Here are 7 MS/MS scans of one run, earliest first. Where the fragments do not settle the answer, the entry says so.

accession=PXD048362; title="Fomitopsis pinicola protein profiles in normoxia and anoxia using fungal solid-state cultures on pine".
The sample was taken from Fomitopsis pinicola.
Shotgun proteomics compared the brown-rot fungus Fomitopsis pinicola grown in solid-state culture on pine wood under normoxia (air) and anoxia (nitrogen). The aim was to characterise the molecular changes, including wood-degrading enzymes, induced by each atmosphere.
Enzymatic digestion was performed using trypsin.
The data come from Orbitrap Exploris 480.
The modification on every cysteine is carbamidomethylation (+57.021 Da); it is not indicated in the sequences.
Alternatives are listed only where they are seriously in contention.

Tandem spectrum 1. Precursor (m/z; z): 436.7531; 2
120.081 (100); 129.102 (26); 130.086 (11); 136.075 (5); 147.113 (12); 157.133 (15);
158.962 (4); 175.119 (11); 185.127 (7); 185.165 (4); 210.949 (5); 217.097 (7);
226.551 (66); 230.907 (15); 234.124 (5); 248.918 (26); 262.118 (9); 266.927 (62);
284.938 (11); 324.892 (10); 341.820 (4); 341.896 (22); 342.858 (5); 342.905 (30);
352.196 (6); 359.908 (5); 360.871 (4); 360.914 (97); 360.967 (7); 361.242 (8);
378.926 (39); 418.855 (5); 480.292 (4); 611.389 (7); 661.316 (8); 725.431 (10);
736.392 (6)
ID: FNIHTLK
P(correct): 0.80
Also possible: FNIHTIK (confidence 0.15)
Peaks accounted for for the leading candidate: 120.081 Imm-F, 129.102 y1-H2O, 130.086 y1-NH3, 147.113 y1, 234.124 a2, 262.118 b2, 352.196 int(IHT), 361.242 y3, 480.292 y4-H2O, 611.389 y5, 725.431 y6

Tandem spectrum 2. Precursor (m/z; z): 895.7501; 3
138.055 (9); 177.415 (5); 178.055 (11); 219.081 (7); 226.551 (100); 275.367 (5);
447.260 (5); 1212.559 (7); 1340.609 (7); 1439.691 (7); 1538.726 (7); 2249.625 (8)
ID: AM(ox)CANQDQVIVVQGDVTDEHGVQR
P(correct): 0.60
Peaks accounted for: 219.081 b2, 1212.559 y11, 1340.609 y12, 1439.691 y13, 1538.726 y14

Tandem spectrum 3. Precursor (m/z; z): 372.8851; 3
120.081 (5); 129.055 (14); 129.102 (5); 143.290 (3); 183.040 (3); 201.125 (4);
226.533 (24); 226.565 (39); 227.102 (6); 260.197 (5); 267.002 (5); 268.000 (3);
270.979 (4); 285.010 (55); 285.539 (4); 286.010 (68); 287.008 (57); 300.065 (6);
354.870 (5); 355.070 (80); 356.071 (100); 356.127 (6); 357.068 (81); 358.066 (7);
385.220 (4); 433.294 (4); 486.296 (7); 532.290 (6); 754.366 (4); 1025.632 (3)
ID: LRDFVPELK
P(correct): 0.90
Share of listed intensity explained: 5%
Bond coverage: 4 of 8
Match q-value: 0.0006
Peaks accounted for: 120.081 Imm-F, 129.102 y1-H2O, 260.197 y2, 385.220 b3, 486.296 y4, 532.290 b4

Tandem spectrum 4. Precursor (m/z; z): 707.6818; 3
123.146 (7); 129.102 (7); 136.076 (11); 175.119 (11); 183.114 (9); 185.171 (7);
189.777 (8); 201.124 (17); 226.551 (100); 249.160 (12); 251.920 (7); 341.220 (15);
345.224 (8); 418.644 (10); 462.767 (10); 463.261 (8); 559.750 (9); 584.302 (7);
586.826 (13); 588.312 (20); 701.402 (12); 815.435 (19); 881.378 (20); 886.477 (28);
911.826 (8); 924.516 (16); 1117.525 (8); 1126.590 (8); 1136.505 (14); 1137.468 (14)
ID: SGGEAHINDPSAVANLQDAVR
P(correct): 0.90
Share of listed intensity explained: 34%
Bond coverage: 8 of 20
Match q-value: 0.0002
Peaks accounted for: 175.119 y1, 345.224 y3, 559.750 b12-H2O 2+, 588.312 y5, 701.402 y6, 815.435 y7, 881.378 b9, 886.477 y8, 1126.590 y11-NH3, 1136.505 b12

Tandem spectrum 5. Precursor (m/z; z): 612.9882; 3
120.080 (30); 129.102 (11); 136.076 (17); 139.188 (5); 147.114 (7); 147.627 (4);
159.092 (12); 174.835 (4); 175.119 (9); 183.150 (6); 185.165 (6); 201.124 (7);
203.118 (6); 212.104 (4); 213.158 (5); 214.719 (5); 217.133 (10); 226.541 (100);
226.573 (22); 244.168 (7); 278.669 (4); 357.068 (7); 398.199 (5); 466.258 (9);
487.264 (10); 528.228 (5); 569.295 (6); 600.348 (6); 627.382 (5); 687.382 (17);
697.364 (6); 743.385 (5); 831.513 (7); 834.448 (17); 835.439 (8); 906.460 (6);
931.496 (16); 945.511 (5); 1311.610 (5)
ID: KEDLTFTAPFSLNPTR
P(correct): 0.90
Share of listed intensity explained: 30%
Bond coverage: 6 of 15
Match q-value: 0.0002
Peaks accounted for: 120.080 Imm-F, 175.119 y1, 466.258 y8 2+, 487.264 y4, 569.295 b5-H2O, 600.348 y5, 687.382 y6, 834.448 y7, 906.460 b8, 931.496 y8

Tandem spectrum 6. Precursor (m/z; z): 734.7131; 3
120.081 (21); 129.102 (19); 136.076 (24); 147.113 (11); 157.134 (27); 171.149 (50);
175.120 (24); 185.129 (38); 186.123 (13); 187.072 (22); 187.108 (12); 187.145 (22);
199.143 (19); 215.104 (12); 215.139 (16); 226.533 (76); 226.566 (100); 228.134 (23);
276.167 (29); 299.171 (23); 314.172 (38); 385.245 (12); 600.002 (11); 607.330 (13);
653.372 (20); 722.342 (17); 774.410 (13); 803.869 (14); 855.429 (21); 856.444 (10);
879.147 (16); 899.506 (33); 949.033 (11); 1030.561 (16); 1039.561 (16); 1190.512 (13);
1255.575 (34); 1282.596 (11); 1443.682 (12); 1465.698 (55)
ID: IAIGQLYGMTDALSDHIVER
P(correct): 0.90
Share of listed intensity explained: 24%
Bond coverage: 7 of 19
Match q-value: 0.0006
Peaks accounted for: 136.076 Imm-Y, 157.134 a2, 175.120 y1, 185.129 b2, 299.171 int(IGQ), 653.372 y5, 722.342 y13 2+, 803.869 y14 2+, 855.429 y7, 1039.561 y9, 1443.682 y13

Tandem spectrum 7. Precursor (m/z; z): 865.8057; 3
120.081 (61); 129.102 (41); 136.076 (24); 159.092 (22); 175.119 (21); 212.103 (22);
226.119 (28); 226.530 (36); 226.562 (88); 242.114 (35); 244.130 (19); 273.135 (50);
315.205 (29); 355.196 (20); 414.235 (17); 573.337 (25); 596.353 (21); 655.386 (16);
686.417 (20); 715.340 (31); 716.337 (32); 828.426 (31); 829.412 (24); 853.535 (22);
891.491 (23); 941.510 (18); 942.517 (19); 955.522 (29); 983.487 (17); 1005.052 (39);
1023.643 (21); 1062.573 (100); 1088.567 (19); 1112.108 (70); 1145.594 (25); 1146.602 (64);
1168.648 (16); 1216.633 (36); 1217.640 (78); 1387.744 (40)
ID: ASTLVDVENGRPTEVEVILGELVR
P(correct): 0.80
Also possible: ASTLVDVENGRPTEVEVIIGELVR (confidence 0.10)
Peaks accounted for for the leading candidate: 175.119 y1, 242.114 b3-H2O, 355.196 b4-H2O, 573.337 y5, 686.417 y6, 955.522 y17 2+, 1005.052 y18 2+, 1062.573 y19 2+, 1112.108 y20 2+, 1168.648 y21 2+
Likely interfering peptide: VSGVGIAGFILGGGYSFK [z=2] - 244.130 b3, 715.340 y7, 828.426 y8, 941.510 y9, 1145.594 y11, 1216.633 y12